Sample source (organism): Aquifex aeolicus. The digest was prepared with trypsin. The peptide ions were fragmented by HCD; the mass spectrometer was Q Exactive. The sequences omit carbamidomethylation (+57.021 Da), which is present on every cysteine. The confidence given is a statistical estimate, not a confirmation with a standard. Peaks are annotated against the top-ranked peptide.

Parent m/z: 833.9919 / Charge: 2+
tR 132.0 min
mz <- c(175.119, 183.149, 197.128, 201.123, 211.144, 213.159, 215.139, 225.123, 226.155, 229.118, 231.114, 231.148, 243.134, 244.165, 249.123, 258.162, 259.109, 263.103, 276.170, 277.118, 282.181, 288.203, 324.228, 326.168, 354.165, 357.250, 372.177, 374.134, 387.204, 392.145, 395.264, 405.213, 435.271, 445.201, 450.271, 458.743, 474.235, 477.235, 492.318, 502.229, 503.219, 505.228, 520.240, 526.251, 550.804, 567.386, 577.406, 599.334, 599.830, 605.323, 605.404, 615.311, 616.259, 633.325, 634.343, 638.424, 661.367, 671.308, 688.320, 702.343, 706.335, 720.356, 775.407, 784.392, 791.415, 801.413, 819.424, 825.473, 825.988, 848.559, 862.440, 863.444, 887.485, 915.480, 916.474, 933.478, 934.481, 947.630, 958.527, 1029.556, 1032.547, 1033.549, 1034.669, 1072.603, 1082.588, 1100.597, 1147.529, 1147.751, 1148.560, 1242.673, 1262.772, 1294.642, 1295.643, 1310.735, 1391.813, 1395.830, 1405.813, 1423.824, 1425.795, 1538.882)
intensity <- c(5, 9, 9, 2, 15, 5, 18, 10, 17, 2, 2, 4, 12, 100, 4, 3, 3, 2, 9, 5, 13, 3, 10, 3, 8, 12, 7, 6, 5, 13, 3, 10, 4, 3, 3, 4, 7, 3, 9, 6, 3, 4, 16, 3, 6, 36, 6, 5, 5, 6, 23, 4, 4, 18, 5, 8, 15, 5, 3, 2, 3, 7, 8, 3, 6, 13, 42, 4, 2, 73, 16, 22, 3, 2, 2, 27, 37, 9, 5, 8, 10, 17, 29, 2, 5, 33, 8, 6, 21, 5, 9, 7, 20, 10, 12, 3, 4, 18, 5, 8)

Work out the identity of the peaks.
244.165 is y2+ +PK | 357.250 is y3+ +L | 567.386 is y5+ +PL | 638.424 is y6+ +A | 848.559 is y8+ +PL | 947.630 is y9+ +V | 1034.669 is y10+ +S | 1147.751 is y11+ +I | 1262.772 is y12+ +D | 1391.813 is y13+ +E | 1538.882 is y14+ +F | 276.170 is b2+ +KF | 405.213 is b3+ +E | 520.240 is b4+ +D | 633.325 is b5+ +I | 720.356 is b6+ +S | 819.424 is b7+ +V | 916.474 is b8+ +P | 458.743 is b8++ | 1029.556 is b9+ +L | 1100.597 is b10+ +A | 550.804 is b10++ | 599.334 is b11++ +P | 1310.735 is b12+ +L | 1423.824 is b13+ +L | 226.155 is y2-H2O+ | 258.162 is b2-H2O+ | 387.204 is b3-H2O+ | 502.229 is b4-H2O+ | 503.219 is b4-NH3+ | 615.311 is b5-H2O+ | 702.343 is b6-H2O+ | 801.413 is b7-H2O+ | 1082.588 is b10-H2O+ | 1405.813 is b13-H2O+ | 1072.603 is a10+ | 1395.830 is a13+ | 825.473 is prec-NH3++ | 183.149 is int(PL-CO) | 197.128 is int(VP) | 201.123 is int(IS) | 211.144 is int(PL) | 229.118 is int(DI) | 249.123 is int(FE-CO) | 259.109 is int(FE-H2O) | 277.118 is int(FE) | 282.181 is int(PLA) | 324.228 is int(PLL) | 374.134 is int(FED-H2O) | 392.145 is int(FED) | 395.264 is int(LAPL) | 492.318 is int(PLAPL) | 505.228 is int(FEDI) | 605.404 is int(PLAPLL) | 599.830 is b11++ 13C

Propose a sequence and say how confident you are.
KFEDISVPLAPLLPK
Probability correct: 99%
Further peaks fit a co-eluting peptide: ELEFDVASNPEFLR/2 at m/z 833.41, with 175.119 is y1+ | 243.134 is b2+ | 288.203 is y2+ | 372.177 is b3+ | 435.271 is y3+ | 661.367 is y5+ | 775.407 is y6+ | 862.440 is y7+ | 933.478 is y8+ | 1032.547 is y9+ | 1294.642 is y11+